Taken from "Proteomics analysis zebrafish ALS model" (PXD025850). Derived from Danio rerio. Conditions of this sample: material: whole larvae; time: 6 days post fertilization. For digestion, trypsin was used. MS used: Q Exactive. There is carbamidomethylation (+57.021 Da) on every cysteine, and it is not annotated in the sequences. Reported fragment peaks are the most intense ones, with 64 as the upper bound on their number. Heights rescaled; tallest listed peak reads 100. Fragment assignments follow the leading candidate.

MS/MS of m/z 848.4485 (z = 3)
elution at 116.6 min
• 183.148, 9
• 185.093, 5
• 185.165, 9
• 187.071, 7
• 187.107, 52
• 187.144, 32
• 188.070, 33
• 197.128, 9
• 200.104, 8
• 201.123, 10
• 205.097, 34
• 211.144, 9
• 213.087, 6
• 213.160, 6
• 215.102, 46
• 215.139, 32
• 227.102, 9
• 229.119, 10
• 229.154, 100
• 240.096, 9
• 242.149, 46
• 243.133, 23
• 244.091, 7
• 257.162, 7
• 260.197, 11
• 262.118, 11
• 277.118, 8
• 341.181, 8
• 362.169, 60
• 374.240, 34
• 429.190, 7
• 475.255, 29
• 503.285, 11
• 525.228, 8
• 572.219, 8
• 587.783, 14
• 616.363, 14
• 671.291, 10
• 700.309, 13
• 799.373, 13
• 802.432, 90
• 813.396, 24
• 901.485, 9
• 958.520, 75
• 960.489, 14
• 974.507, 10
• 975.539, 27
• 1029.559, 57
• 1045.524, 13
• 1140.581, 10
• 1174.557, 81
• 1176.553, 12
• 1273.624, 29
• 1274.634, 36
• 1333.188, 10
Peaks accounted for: 260.197 [y(2) +LK], 374.240 [y(3) +N], 503.285 [y(4) +E], 616.363 [y(5) +L], 802.432 [y(7) +GE], 901.485 [y(8) +V], 958.520 [y(9) +G], 1029.559 [y(10) +A], 215.102 [b(2) +DV], 362.169 [b(3) +F], 475.255 [b(4) +L], 1045.524 [b(9)], 1174.557 [b(10) +E], 587.783 [b(10) 2+], 1273.624 [b(11) +V], 1140.581 [y(11)-NH3], 813.396 [b(15)-NH3 2+], 187.107 [a(2)], 185.165 [internal VL-CO], 187.071 [internal GE], 200.104 [internal QA], 201.123 [internal EV-CO], 213.160 [internal VL], 215.139 [internal EL-CO], 229.119 [internal EV], 242.149 [internal LQ], 243.133 [internal EL], 244.091 [internal EN], 572.219 [internal PTDEE], 671.291 [internal PTDEEV], 1274.634 [b(11) isotope]
Rank 1: DVFLKPTDEEVLQAGVGELENLK [99%]
Modifications: none; Chemical formula: C113H183N27O39; Calculated mass: 2542.3166 Da; Error: +2.8 ppm; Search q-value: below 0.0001; Observed mass: 2542.324 Da; Residues the ladder does not order: D1-V2, K5-E9, L12-Q13, G17-E18, L22-K23